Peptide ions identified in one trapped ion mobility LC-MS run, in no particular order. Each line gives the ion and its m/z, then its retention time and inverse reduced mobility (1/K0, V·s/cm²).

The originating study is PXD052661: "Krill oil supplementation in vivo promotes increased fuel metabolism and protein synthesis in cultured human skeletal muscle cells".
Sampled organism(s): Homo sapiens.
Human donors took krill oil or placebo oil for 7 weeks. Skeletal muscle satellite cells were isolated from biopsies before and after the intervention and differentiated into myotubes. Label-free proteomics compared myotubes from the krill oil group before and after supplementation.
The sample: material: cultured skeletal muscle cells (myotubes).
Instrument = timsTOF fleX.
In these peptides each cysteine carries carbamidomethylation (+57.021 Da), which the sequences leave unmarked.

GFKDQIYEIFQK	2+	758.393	35.4	0.930
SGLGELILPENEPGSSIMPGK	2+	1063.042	43.4	1.108
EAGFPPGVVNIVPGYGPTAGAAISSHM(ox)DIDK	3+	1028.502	42.0	1.143
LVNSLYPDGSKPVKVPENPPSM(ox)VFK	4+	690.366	29.1	0.889
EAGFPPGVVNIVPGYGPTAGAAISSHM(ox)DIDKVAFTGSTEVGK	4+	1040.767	44.7	1.065
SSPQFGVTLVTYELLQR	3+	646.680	51.9	0.866
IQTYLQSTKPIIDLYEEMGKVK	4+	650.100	44.1	0.859
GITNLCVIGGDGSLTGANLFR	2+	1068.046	47.9	1.113
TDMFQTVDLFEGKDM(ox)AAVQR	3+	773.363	38.5	0.867
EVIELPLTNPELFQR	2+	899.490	49.1	1.017
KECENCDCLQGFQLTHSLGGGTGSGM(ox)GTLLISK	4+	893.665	34.0	0.989